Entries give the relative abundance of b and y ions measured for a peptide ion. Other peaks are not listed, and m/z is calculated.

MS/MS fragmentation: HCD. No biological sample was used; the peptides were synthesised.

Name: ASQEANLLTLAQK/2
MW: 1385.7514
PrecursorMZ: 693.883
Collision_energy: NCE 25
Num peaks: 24
147.113 19 y1
159.076 11 b2
275.171 24 y2
287.135 14 b3
346.208 58 y3
416.178 44 b4
459.293 40 y4
487.215 25 b5
560.340 83 y5
601.258 10 b6
614.848 51 y11++
658.364 14 y12++
673.424 95 y6
714.342 22 b7
786.508 45 y7
827.426 11 b8
900.551 97 y8
928.473 6 b9
971.588 100 y9
1041.557 5 b10
1100.631 87 y10
1112.595 6 b11
1228.690 8 y11
1240.653 3 b12

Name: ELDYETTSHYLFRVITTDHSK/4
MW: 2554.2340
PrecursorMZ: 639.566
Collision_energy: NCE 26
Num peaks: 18
147.113 4 y1
234.145 2 y2
243.134 21 b2
371.204 8 y3
539.623 2 y13+++
568.634 8 y14+++
602.328 15 y10++
635.999 83 y16+++
658.870 2 y11++
679.013 94 y17+++
733.367 57 y18+++
740.401 7 y12++
771.710 100 y19+++
808.931 11 y13++
852.447 8 y14++
902.971 24 y15++
953.495 12 y16++
1018.016 6 y17++

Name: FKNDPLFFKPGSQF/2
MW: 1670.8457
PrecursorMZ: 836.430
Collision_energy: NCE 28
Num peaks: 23
166.086 4 y1
276.171 55 b2
294.145 4 y2
381.177 3 y3
390.214 24 b3
505.241 96 b4
535.251 80 y5
584.313 8 y10++
602.293 4 b5
663.346 37 y6
715.377 15 b6
753.891 17 b13++
762.896 27 y13++
810.414 29 y7
862.446 20 b7
957.483 25 y8
1009.514 17 b8
1070.567 9 y9
1137.609 20 b9
1167.620 100 y10
1282.647 15 y11
1378.715 4 b12
1396.690 33 y12

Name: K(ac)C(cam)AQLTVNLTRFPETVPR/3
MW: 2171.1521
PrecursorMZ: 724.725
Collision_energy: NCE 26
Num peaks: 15
175.119 1 y1
331.143 23 b2
402.181 9 b3
472.288 2 y4
530.239 6 b4
551.804 3 y9++
643.323 3 b5
665.367 10 y11++
698.383 3 y6
714.902 10 y12++
765.425 31 y13++
821.967 27 y14++
885.997 30 y15++
921.515 100 y16++
1001.531 35 y17++

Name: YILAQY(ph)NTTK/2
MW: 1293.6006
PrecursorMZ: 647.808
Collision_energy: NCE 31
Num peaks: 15
147.113 13 y1
248.160 9 y2
277.155 81 b2
349.208 4 y3
390.239 13 b3
417.673 7 y6++
453.192 11 y7++
461.276 2 b4
463.251 8 y4
509.734 14 y8++
706.281 27 y5
834.339 32 y6
905.376 89 y7
1018.461 100 y8
1131.545 3 y9

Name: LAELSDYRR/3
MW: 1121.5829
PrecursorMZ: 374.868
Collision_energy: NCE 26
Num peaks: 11
175.119 6 y1
185.128 8 b2
247.645 28 y3++
305.159 2 y4++
314.171 2 b3
348.675 5 y5++
405.217 22 y6++
469.738 56 y7++
494.283 4 y3
505.257 100 y8++
696.342 3 y5